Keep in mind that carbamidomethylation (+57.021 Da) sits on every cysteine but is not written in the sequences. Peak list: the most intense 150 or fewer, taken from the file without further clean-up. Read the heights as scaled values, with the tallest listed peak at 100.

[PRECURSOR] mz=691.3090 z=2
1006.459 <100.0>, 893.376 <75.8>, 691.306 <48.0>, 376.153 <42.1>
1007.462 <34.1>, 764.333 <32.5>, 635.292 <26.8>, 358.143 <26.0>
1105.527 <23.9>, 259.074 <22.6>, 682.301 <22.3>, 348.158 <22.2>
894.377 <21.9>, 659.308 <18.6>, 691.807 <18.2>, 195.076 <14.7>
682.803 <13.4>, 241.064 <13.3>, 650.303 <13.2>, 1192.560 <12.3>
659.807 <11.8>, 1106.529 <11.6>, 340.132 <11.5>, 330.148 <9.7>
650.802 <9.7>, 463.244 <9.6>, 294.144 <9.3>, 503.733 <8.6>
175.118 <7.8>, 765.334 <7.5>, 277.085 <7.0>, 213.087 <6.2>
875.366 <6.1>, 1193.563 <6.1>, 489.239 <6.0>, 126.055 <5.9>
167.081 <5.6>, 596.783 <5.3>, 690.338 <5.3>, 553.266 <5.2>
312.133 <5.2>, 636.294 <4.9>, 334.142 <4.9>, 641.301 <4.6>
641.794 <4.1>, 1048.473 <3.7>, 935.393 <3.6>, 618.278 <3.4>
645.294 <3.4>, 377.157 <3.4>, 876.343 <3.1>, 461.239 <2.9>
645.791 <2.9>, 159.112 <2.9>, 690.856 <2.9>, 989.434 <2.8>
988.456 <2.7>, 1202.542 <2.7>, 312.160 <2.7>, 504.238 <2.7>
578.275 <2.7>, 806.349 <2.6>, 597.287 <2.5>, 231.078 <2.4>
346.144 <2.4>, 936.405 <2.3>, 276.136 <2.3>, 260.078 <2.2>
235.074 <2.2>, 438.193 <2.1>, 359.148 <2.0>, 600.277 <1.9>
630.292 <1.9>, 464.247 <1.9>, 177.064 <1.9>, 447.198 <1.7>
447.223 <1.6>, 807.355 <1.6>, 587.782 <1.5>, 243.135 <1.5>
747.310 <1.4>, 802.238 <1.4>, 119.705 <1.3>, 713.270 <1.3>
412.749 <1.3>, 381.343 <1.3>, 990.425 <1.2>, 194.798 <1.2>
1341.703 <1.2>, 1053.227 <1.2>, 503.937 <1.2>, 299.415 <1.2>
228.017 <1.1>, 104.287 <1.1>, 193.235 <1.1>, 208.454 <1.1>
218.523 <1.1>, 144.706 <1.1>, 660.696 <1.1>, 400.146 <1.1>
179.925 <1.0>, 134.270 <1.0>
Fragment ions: 175.118 (y1+); 213.087 (b2-CH4SO+); 243.135 (int IE); 259.074 (b2-H2O+); 260.078 (b2-H2O+ isotope); 277.085 (b2+); 348.158 (a3+); 358.143 (b3-H2O+); 359.148 (b3-H2O+ isotope); 376.153 (b3+); 377.157 (b3+ isotope); 461.239 (a4+); 463.244 (y3+); 464.247 (y3+ isotope); 489.239 (b4+); 503.733 (y8++); 504.238 (y8++ isotope); 553.266 (y9++); 578.275 (y4+); 587.782 (y10-H2O++); 596.783 (y10++); 597.287 (y10++ isotope); 618.278 (b5+); 635.292 (y5+); 636.294 (y5+ isotope); 659.308 (precursor-CH4SO++); 659.807 (precursor-CH4SO++ isotope); 682.301 (precursor-H2O++); 682.803 (precursor-H2O++ isotope); 691.306 (precursor++); 691.807 (precursor++ isotope); 764.333 (y6+); 765.334 (y6+ isotope); 875.366 (y7-H2O+); 876.343 (y7-NH3+); 893.376 (y7+); 894.377 (y7+ isotope); 988.456 (y8-H2O+); 989.434 (y8-NH3+); 1006.459 (y8+); 1007.462 (y8+ isotope); 1105.527 (y9+); 1106.529 (y9+ isotope); 1192.560 (y10+); 1193.563 (y10+ isotope)
Candidate peptides: {"(ac)-M(ox)SVIEEGDCKR": 0.99}
Modifications: acetylation on the N-terminus and oxidation on M1 | Chemical formula: C54H92N16O22S2 | Mass error: +1.5 ppm | Organism: Homo sapiens | Measured neutral mass: 1380.603 Da | Order not fixed by the main ion series: C9-K10

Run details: Species of origin: Homo sapiens. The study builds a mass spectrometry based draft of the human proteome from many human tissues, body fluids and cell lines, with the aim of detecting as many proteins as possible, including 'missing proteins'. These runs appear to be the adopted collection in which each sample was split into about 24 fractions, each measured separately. The protein sample was treated with trypsin for digestion. Frag. method: HCD.